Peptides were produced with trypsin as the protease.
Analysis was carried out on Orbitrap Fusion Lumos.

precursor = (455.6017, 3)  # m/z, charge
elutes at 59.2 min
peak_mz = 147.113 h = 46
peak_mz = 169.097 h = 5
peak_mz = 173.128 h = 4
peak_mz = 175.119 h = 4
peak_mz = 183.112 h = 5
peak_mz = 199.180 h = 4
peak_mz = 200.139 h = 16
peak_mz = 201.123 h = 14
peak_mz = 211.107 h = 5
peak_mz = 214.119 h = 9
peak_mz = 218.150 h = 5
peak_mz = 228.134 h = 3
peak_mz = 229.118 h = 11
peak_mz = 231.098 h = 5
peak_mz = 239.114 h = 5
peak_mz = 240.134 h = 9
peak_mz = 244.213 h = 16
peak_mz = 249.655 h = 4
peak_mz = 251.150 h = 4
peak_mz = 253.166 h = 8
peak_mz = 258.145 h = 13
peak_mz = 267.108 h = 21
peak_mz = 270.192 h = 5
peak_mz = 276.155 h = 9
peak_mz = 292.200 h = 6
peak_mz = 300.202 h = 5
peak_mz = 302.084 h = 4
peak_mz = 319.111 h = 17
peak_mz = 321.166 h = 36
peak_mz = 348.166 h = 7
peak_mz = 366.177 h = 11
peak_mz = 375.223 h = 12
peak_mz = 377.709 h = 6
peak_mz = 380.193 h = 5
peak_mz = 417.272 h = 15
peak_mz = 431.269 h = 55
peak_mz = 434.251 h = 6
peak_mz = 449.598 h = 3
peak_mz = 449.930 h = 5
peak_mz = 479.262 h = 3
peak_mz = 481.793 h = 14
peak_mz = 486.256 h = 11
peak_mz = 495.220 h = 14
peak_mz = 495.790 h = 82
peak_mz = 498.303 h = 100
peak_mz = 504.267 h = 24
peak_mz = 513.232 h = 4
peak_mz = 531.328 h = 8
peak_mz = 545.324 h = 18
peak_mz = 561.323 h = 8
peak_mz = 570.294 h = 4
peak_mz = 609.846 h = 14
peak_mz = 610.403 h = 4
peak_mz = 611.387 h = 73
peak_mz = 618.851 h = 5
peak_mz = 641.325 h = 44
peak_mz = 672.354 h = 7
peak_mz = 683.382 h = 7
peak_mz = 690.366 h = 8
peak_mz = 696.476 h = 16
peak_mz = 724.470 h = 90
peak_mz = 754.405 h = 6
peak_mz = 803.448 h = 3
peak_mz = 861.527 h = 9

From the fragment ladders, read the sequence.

Precursor at m/z 455.6017 and 3+, hence neutral mass 1363.783 Da.

Reading the y ions from the C-terminus, with water plus a proton (19.018) as the start:
y1 147.113: +128.095 = K
y2 276.155: +129.042 = E
y3 375.223: +99.068 = V
y4 504.267: +129.044 = E
y5 641.325: +137.058 = H
y6 754.405: +113.080 = L/I
Gap between the last y ion and the whole peptide (MH+): 610.39 = a stretch that the mass alone does not identify

b ions: N-terminus first, starting mass one proton (1.007):
b2 270.192: +269.185 = a gap that could be L/I + R
b4 498.303: +228.111 = a gap that could be D + L/I, or E + V, or M + P
b5 611.387: +113.084 = L/I
b6 724.470: +113.083 = L/I
b7 861.527: +137.057 = H

Putting the steps together: (269.185 Da)(228.111 Da)LLHEVEK. This is not a full sequence. Mass does not tell L from I, so L stands for either.

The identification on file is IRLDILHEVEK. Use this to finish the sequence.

The gap of 269.185 is IR, calculated 269.185.
The gap of 228.111 is LD, calculated 228.111.
Whole peptide: calculated 1363.782 Da, measured 1363.783.

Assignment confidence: firm, 99%
Peak identities:
ion	m/z
y1	147.113
y2	276.155
y3	375.223
y4	504.267
y5	641.325
y5^2	321.166
y6	754.405
y6^2	377.709
y7^2	434.251
b2	270.192
b4	498.303
b4^2	249.655
b5	611.387
b6	724.470
b7	861.527
b7^2	431.269
b8^2	495.790
b9^2	545.324
b10^2	609.846
y2-H2O	258.145
y4-H2O	486.256
b2-NH3	253.166
a6	696.476
precursor-H2O^3	449.598
precursor-NH3^3	449.930
int LD-CO	201.123
int LD	229.118
int HE-CO	239.114
int LH	251.150
int HE	267.108
int HEV-H2O	348.166
int HEV	366.177
int LHE	380.193
int DILH	479.262
int HEVE	495.220